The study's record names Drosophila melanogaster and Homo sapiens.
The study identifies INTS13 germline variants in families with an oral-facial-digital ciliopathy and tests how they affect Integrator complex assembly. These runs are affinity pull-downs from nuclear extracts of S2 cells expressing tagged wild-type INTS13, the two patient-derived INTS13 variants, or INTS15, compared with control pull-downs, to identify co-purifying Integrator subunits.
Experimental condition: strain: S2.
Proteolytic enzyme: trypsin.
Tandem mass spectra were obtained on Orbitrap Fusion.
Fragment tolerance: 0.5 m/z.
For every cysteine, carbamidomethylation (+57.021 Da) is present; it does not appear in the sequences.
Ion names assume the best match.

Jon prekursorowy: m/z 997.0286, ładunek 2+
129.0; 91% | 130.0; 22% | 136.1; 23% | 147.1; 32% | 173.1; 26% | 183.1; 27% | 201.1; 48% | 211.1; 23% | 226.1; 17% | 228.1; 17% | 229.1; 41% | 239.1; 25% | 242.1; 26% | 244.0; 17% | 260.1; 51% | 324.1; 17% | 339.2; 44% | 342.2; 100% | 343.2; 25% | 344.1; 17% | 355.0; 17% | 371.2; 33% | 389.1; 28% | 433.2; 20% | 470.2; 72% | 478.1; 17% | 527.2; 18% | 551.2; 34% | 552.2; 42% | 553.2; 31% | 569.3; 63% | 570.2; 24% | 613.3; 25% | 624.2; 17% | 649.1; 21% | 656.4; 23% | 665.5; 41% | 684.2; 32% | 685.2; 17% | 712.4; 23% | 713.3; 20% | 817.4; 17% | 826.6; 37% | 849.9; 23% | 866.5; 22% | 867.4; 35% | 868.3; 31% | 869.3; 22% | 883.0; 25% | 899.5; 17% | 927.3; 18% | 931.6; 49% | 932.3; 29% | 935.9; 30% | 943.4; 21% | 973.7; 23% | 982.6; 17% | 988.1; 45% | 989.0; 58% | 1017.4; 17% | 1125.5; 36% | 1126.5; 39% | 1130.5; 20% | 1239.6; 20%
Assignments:
  147.1 y1 +K
  260.1 y2 +I
  389.1 y3 +E
  552.2 y4 +Y
  665.5 y5 +L
  1125.5 y9
  826.6 y14(2+)
  883.0 y15(2+) +L
  931.6 y16(2+) +P
  229.1 b2 +MP
  342.2 b3 +L
  470.2 b4 +K
  569.3 b5 +V
  684.2 b6 +D
  982.6 b9 +ALN
  867.4 b15(2+)
  129.0 y1-H2O
  242.1 y2-H2O
  211.1 b2-H2O
  324.1 b3-H2O
  551.2 b5-H2O
  201.1 a2
  656.4 a6
  988.1 prec-H2O(2+)
  136.1 Y immonium
  570.2 b5 M+1
  685.2 b6 M+1
Best match: MPLKVDALNSMQLYEIK
How sure: 0.99
Monoisotopic mass: 1992.0424 Da
Precursor mass error: +0.1 ppm
Share of listed intensity explained: 55%
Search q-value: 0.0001
Neutral mass: 1992.043 Da
Order not fixed by the main ion series: A7-L8, S10-Q12